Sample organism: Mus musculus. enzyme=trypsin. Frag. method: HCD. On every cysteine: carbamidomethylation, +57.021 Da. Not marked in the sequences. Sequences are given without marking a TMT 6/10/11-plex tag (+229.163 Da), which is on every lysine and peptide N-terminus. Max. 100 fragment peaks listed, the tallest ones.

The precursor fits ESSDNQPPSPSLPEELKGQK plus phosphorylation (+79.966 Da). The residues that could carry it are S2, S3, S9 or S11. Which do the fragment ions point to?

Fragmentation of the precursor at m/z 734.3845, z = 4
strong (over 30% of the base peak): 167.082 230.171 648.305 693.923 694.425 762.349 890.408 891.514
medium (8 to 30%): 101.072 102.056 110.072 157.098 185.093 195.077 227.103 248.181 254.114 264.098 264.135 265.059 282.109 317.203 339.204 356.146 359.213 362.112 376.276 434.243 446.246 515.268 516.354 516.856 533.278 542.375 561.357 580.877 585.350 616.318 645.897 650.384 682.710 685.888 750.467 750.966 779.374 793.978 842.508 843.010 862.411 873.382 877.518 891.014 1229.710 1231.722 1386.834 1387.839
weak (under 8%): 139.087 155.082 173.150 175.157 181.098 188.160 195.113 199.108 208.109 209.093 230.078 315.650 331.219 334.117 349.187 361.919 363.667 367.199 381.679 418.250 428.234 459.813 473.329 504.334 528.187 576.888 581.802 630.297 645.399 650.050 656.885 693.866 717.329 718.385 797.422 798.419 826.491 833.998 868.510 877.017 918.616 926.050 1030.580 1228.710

Site = S9; peptide = ESSDNQPPS[Phospho]PSLPEELKGQK. Evidence: y10++ at 793.978 and y11++ at 842.508. Fits S9. Does not fit S11. The fragment evidence, b4 at 648.305, b5 at 762.349 and b6 at 890.408, agrees with S9 but not with S3. S9 accounts for b4 at 648.305, b5 at 762.349 and b6 at 890.408, which S2 cannot do.

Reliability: 0.99
Marked peaks: 376.276 is y1 +K, 504.334 is y2 +Q, 561.357 is y3 +G, 918.616 is y4 +K, 459.813 is y4++, 516.354 is y5++ +L, 580.877 is y6++ +E, 645.399 is y7++ +E, 1386.834 is y8 +P, 693.923 is y8++, 750.467 is y9++ +L, 793.978 is y10++ +S, 842.508 is y11++ +P, 359.213 is b1 +E, 446.246 is b2 +S, 533.278 is b3 +S, 648.305 is b4 +D, 762.349 is b5 +N, 890.408 is b6 +Q, 833.998 is y11-NH3++, 877.017 is y12-H3PO4++, 428.234 is b2-H2O, 515.268 is b3-H2O, 630.297 is b4-H2O, 873.382 is b6-NH3, 331.219 is a1, 418.250 is a2, 862.411 is a6, 356.146 is internal-PEE, 362.112 is internal-PPS[Phospho], 826.491 is internal-PEELK, 101.072 is imm. Q, 102.056 is imm. E, 230.171 is whole tag, 516.856 is y5++ isotope, 694.425 is y8++ isotope, 750.966 is y9++ isotope, 843.010 is y11++ isotope